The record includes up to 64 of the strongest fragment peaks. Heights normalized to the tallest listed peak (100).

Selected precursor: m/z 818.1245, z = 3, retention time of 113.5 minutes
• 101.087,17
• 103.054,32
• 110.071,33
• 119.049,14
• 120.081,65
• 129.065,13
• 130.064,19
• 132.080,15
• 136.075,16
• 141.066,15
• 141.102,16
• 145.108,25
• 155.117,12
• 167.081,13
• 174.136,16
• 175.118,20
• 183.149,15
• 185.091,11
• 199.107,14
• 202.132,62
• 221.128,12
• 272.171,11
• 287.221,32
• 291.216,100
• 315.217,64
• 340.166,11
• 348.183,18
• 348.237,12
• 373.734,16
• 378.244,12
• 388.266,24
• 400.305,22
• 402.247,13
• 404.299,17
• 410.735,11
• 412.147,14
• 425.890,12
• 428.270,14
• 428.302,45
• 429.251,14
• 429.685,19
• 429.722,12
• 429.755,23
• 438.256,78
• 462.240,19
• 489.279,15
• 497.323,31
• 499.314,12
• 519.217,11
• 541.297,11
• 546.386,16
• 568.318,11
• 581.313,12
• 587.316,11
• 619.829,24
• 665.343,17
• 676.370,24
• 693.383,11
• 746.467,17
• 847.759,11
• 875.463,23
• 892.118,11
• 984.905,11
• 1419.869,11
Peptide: (itraq4)-GILSGTSDLLLTFDEAEVRK(itraq4) - almost certain, 99%
PTMs: an iTRAQ 4-plex tag on the N-terminus and an iTRAQ 4-plex tag on K20
Chemical formula: C103[13C]6H182N26[15N]2O35
Theoretical neutral mass: 2451.3464 Da
Precursor error: +2.1 ppm
Explained intensity: 50%
Backbone bonds with an ion: 10 of 19
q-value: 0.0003
From protein: Vinculin (VCL, P18206)
Residues: 114-133
Protein's organism: Homo sapiens
Precursor neutral mass: 2451.352 Da
Order not fixed by the main ion series: S4-D8, T12-D14, A16-E17, V18-R19
Interpreted peaks: 291.216: y1; 546.386: y3; 746.467: y5; 373.734: y5^2; 438.256: y6^2; 619.829: y9^2; 676.370: y10^2; 202.132: b1; 315.217: b2; 428.302: b3; 875.463: b8; 429.251: y6-18^2; 497.323: b4-18; 174.136: a1; 287.221: a2; 400.305: a3; 120.081: imm(F); 145.108: cleaved tag

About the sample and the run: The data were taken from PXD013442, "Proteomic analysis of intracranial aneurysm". Sample organism: Homo sapiens. Sample conditions: material: brain vessel tissue; groups in itraq mix: control and three intracranial aneurysm subgroups (pooled). Digest: trypsin. The spectra come from LTQ Orbitrap, and fragmentation was by HCD.